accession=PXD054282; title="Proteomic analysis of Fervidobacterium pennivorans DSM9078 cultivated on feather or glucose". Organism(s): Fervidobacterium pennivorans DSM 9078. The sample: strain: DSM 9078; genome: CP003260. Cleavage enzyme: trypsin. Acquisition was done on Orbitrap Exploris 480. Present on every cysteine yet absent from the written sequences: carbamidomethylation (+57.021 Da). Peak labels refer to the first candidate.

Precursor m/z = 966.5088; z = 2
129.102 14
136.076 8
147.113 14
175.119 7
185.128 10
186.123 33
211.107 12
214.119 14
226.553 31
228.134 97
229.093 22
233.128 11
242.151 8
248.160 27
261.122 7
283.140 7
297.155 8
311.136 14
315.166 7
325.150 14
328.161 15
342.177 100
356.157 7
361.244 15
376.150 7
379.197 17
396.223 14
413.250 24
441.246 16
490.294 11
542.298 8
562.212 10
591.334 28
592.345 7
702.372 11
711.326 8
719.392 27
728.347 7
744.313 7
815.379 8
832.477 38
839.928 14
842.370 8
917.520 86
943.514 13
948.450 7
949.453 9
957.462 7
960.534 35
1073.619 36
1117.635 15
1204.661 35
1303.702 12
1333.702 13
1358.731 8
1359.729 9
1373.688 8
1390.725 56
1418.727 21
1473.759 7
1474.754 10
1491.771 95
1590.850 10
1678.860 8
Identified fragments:
| m/z | ion |
|---|---|
| 147.11 | y1+ |
| 248.16 | y2+ |
| 361.24 | y3+ |
| 591.33 | y5+ |
| 719.39 | y6+ |
| 832.48 | y7+ |
| 960.53 | y8+ |
| 1073.62 | y9+ |
| 1204.66 | y10+ |
| 1333.70 | y11+ |
| 1390.73 | y12+ |
| 1491.77 | y13+ |
| 1590.85 | y14+ |
| 228.13 | b2+ |
| 342.18 | b3+ |
| 441.25 | b4+ |
| 542.30 | b5+ |
| 129.10 | y1-H2O+ |
| 702.37 | y6-NH3+ |
| 943.51 | y8-NH3+ |
| 1373.69 | y12-NH3+ |
| 1473.76 | y13-H2O+ |
| 1474.75 | y13-NH3+ |
| 211.11 | b2-NH3+ |
| 325.15 | b3-NH3+ |
| 711.33 | b7-NH3+ |
| 842.37 | b8-NH3+ |
| 413.25 | a4+ |
| 186.12 | internal NV-CO |
| 214.12 | internal NV |
| 229.09 | internal NN |
| 242.15 | internal LQ |
| 297.16 | internal NVT-H2O |
| 315.17 | internal NVT |
| 328.16 | internal NNV |
Best match: LNNVTGEMLQLQTEITK
Estimated probability: 99%
Modified residues: none; Formula: C82H142N22O29S; Calculated monoisotopic mass: 1931.0034 Da; Matched intensity: 70%; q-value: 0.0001; Protein: ABC-type maltose transport systems, permease component (Ferpe_0982, H9UC49); Protein positions: 356-372; Order not fixed by the main ion series: L1-N2, T13-E14
Apparently also in the isolation window: ALAPYDGESIPGGYAIALR (2+), giving y1+ 175.12, b2+ 185.13, y9+ 917.52, y11+ 1117.64, y13+ 1303.70, y14+ 1418.73